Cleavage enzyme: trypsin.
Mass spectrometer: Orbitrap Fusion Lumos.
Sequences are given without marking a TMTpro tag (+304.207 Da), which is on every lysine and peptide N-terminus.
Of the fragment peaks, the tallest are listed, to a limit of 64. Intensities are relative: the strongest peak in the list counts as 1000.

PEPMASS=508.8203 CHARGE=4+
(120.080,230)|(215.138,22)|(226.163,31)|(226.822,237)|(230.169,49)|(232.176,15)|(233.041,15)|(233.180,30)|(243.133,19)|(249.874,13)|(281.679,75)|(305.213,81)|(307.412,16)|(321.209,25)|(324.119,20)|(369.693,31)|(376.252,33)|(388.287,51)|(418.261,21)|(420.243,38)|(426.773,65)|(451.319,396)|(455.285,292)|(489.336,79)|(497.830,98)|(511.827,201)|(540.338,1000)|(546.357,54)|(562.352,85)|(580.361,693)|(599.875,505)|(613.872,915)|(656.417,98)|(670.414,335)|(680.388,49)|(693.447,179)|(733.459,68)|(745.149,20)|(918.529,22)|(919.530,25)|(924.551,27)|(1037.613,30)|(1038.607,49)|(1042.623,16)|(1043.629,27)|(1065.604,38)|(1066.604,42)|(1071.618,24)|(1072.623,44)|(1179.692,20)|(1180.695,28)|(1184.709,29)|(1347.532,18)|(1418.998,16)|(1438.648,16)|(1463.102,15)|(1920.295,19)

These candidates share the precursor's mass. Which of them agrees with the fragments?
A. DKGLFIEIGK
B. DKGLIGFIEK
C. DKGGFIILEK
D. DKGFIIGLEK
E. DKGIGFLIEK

DKGIGFLIEK, candidate E.

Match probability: 99%
Annotation: immonium F (120.080), int IE-28 (215.138), y1^2 (226.163), int IE (243.133), y2-18^2 (281.679), whole tag (305.213), b2-17^2 (418.261), b1 (420.243), b2^2 (426.773), y1 (451.319), b3^2 (455.285), b4^2 (511.827), b5^2 (540.338), y7^2 (562.352), y2 (580.361), b6^2 (613.872), b7^2 (670.414), y3 (693.447)